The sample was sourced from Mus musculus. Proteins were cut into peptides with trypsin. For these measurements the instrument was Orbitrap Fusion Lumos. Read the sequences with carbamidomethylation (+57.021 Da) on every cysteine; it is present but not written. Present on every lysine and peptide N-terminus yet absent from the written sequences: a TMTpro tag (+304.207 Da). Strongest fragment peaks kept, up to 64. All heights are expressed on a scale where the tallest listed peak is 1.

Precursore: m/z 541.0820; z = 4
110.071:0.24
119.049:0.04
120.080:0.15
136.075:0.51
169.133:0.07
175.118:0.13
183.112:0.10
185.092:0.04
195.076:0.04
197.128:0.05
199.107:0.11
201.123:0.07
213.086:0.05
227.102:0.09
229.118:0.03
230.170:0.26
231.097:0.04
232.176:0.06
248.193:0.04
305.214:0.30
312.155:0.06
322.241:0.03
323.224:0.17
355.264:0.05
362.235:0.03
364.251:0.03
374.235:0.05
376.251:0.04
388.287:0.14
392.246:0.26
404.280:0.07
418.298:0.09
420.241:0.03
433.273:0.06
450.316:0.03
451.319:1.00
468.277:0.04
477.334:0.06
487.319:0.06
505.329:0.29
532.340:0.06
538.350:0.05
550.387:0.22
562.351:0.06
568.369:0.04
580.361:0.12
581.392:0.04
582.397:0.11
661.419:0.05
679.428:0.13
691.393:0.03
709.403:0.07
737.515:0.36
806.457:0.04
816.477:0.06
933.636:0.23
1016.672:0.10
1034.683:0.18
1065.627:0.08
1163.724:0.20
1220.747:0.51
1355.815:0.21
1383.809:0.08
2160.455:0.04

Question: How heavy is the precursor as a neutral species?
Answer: Taking the proton mass 1.00728 off the m/z and then multiplying by 4 gives 2160.299 Da.

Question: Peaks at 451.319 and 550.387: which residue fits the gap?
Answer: Between the peaks lies a gap of 99.068, matching valine (V), for which the residue mass is 99.068.

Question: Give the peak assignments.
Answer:
451.319  y1
550.387  y2
679.428  y3
737.515  b1
933.636  b3
1034.683  b4
1163.724  b5
1220.747  b6
1383.809  b7
806.457  b9 2+
661.419  y3-H2O
1016.672  b4-H2O
1355.815  a7
169.133  internal PV-CO
183.112  internal VT-H2O
197.128  internal PV
201.123  internal VT
213.086  internal TE-H2O
229.118  internal VE
231.097  internal TE
136.075  Y immonium
305.214  cleaved tag

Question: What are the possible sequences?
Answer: {"KPVTEGYVEVK": "99%"}

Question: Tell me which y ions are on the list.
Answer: y1, y2 and y3.

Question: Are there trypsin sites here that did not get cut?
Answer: No site was missed.

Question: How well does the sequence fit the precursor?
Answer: Calc. m/z 541.0817, error +0.6 ppm.

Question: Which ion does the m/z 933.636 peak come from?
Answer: At m/z 933.636 the ion is b3, which denotes the first 3 residues (KPV), charge 1+.